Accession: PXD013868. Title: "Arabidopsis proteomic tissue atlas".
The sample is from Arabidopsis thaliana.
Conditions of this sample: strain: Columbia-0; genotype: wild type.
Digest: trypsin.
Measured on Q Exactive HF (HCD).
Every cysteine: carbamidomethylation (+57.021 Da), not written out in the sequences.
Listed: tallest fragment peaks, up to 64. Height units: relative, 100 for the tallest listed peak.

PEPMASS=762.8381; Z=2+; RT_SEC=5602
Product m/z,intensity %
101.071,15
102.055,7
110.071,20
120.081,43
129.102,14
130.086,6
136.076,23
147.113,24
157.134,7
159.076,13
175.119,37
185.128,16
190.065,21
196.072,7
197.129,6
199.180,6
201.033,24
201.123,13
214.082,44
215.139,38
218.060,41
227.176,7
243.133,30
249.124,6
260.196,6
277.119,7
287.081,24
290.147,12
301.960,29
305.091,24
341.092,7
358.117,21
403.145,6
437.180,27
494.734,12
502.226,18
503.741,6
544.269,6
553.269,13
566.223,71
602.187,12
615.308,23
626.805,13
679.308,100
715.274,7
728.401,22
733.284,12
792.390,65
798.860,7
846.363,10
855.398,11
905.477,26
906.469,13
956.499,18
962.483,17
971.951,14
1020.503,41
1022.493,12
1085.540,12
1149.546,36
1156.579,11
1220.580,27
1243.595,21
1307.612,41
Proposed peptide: GCSAEDLLLEM[+15.9949]DR
Certainty: 0.50
Alternative assignments: GCSAEDLLIEM[+15.9949]DR (0.50)
Measured neutral mass: 1523.662 Da
Ions assigned, taking the likeliest candidate: 102.06 Imm-E, 159.08 internal-SA, 175.12 y1, 190.07 a2, 199.18 internal-LL-CO, 215.14 internal-LE-CO, 218.06 b2, 227.18 internal-LL, 243.13 internal-LE, 287.08 b3-H2O, 290.15 y2, 305.09 b3, 358.12 b4-H2O, 403.15 internal-SAED, 437.18 y3, 502.23 y4-CH4SO, 566.22 y4, 602.19 b6-H2O, 615.31 y5-CH4SO, 679.31 y5, 715.27 b7-H2O, 733.28 b7, 792.39 y6, 846.36 b8, 905.48 y7, 956.50 y8-CH4SO, 1020.50 y8, 1149.55 y9, 1156.58 y10-CH4SO, 1220.58 y10, 1307.61 y11